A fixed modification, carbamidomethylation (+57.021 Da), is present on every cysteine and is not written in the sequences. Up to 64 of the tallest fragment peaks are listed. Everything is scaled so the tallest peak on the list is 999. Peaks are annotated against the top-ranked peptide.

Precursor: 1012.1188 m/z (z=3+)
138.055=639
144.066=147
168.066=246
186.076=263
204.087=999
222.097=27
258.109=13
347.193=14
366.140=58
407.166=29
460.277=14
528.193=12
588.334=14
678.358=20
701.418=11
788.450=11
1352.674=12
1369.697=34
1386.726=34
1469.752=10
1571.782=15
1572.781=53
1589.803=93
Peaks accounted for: oxonium HexNAc fragment = 138.055 | oxonium HexNAc fragment = 144.066 | oxonium HexNAc-2H2O = 168.066 | oxonium HexNAc-H2O = 186.076 | oxonium HexNAc = 204.087 | b2 = 258.109 | y3 = 347.193 | oxonium HexHexNAc = 366.140 | y4 = 460.277 | oxonium Hex2HexNAc = 528.193 | y5 = 588.334 | y6 = 701.418 | y7 = 788.450 | Y0 = 1386.726 | Y1 = 1589.803
Peptide: QELNNSLQLAEK, glycosylated (about 1648 Da of glycan, composition uncertain)
Confidence in the match: 0.90
Alternatives: none close
Measured neutral mass: 3033.335 Da

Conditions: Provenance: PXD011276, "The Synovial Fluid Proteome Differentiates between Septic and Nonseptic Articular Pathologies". The analysed material came from Equus caballus. Recorded for this sample: material: synovial fluid; health: healthy; collection: post mortem, abattoir; extract: ProteoMiner low-abundance protein enrichment, on-bead tryptic digest. Digestion: trypsin. Instrument used: Q Exactive.